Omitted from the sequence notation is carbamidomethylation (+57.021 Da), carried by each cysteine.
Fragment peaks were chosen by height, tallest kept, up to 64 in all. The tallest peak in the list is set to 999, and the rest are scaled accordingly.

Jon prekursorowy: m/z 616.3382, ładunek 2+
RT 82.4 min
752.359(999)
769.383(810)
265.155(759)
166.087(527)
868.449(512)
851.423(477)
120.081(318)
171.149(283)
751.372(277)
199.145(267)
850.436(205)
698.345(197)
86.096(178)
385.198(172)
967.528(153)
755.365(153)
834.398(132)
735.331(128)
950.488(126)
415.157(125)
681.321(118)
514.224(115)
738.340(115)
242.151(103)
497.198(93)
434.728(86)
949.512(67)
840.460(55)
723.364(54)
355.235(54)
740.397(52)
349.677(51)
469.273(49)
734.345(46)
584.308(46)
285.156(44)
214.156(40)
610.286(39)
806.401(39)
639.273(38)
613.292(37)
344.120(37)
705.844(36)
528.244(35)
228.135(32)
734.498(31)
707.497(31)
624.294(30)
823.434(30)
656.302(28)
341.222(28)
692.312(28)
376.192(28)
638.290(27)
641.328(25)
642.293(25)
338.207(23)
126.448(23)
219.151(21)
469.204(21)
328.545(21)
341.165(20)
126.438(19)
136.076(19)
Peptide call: QLINDNAVVVF (0.99)
Modifications: none
Molecular formula: C56H90N14O17
Precursor mass error: +0.8 ppm
Backbone bonds with an ion: 9 of 10
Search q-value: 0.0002
Source protein: Glutaredoxin domain-containing protein (SMACR_03922, A0A8S9A1F4)
Taxon: Sordaria macrospora
Observed mass: 1230.662 Da
Termini: one end was not made by the enzyme
Stretches of unproven order: Q1-L2
Peak annotations: y1 +F = 166.09; y2 +V = 265.16; b2 +QL = 242.15; b3 +I = 355.24; b4 +N = 469.27; b5 +D = 584.31; b6 +N = 698.35; b7 +A = 769.38; b8 +V = 868.45; b9 +V = 967.53; b3-NH3 = 338.21; b6-NH3 = 681.32; b7-H2O = 751.37; b7-NH3 = 752.36; b8-H2O = 850.44; b8-NH3 = 851.42; b9-H2O = 949.51; b9-NH3 = 950.49; a2 = 214.16; a8 = 840.46; int(VV-CO) = 171.15; int(VV) = 199.15; int(IN) = 228.14; int(NAV) = 285.16; int(NDN) = 344.12; int(NDNA) = 415.16; immonium L/I = 86.10; immonium F = 120.08

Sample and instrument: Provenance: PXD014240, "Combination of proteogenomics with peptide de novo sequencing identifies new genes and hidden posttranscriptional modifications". The biological source of the sample is Sordaria macrospora. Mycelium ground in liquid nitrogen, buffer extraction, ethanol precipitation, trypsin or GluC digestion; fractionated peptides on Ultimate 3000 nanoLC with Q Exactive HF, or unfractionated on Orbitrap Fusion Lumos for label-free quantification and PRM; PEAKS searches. The sample: strain: R19027 (wild type); genotype: wild type; genome: PRJNA391581; material: mycelium; time: 7 days; medium: BMM liquid medium; method: trypsin digestion, pH 8. The protease used was trypsin.